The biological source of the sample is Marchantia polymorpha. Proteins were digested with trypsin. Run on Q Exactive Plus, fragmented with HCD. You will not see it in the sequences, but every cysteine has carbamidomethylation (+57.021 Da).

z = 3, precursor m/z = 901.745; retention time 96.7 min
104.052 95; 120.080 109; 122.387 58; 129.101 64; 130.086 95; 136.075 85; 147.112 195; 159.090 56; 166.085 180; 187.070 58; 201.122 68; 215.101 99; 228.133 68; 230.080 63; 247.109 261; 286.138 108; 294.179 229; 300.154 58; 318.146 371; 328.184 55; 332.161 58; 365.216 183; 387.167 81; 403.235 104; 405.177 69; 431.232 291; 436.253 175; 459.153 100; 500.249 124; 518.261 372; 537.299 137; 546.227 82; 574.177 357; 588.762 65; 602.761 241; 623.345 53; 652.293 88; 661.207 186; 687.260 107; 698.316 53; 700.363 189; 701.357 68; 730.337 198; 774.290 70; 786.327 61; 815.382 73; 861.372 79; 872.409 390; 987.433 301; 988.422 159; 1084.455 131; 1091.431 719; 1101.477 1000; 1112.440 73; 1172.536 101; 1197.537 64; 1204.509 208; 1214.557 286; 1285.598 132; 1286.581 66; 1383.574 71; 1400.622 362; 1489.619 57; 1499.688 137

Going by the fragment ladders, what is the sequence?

The 3+ precursor ion, m/z 901.745, has neutral mass 2702.213 Da.

y ladder (C-terminus first), start = water + proton (19.018):
y1 147.112: +128.094 = K
y2 294.179: +147.067 = F
y3 365.216: +71.037 = A
y4 436.253: +71.037 = A
y5 537.299: +101.046 = T
y6 700.363: +163.064 = Y
y7 815.382: +115.019 = D
y8 872.409: +57.027 = G
y9 987.433: +115.024 = D
y10 1101.477: +114.044 = N
y11 1214.557: +113.080 = L/I
y12 1285.598: +71.041 = A
y13 1400.622: +115.024 = D
y14 1499.688: +99.066 = V
Last y -> MH+ (whole peptide): 1203.53 = an unread stretch

b ladder (N-terminus first), start = proton (1.007):
b2 247.109: +246.102 = a gap that could be M(+15.99) + V
b3 318.146: +71.037 = A
b4 431.232: +113.086 = L/I
b5 518.261: +87.029 = S
b7 730.337: +212.076 = a gap that could be D + P
b8 861.372: +131.035 = M
b10 1091.431: +230.059 = a mass that would fit D + D
b11 1204.509: +113.078 = L/I

Reading, N- to C-terminus: (246.102 Da)ALS(212.076 Da)M(230.059 Da)LVDALNDGDYTAAFK (unresolved stretches are given as masses). L stands for leucine or isoleucine, which have the same mass.

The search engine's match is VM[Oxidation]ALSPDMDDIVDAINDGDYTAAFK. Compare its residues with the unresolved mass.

The gap of 246.102 is VM[Oxidation], calculated 246.104.
The gap of 212.076 is PD, calculated 212.080.
The gap of 230.059 is DD, calculated 230.054.
The whole peptide comes to 2702.209 Da, against 2702.213 measured.

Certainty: 99%
Assignments: y1 (147.112) | y2 (294.179) | y3 (365.216) | y4 (436.253) | y5 (537.299) | y6 (700.363) | y7 (815.382) | y8 (872.409) | y9 (987.433) | y10 (1101.477) | y11 (1214.557) | y12 (1285.598) | y13 (1400.622) | y14 (1499.688) | b2 (247.109) | b3 (318.146) | b4 (431.232) | b5 (518.261) | b7 (730.337) | b8 (861.372) | b10 (1091.431) | b11 (1204.509) | y1-H2O (129.101) | y1-NH3 (130.086) | y10-NH3 (1084.455) | y11-NH3 (1197.537) | b5-H2O (500.249) | a4 (403.235) | DA internal (187.070) | LS internal (201.122) | VD internal (215.101) | IN internal (228.133) | VDA internal (286.138) | DAI internal (300.154) | DIV internal (328.184) | M[Oxidation]AL internal (332.161) | PDMD internal (459.153) | PDMDD internal (574.177) | PDMDDI internal (687.260) | M immonium (104.052) | F immonium (120.080) | Y immonium (136.075)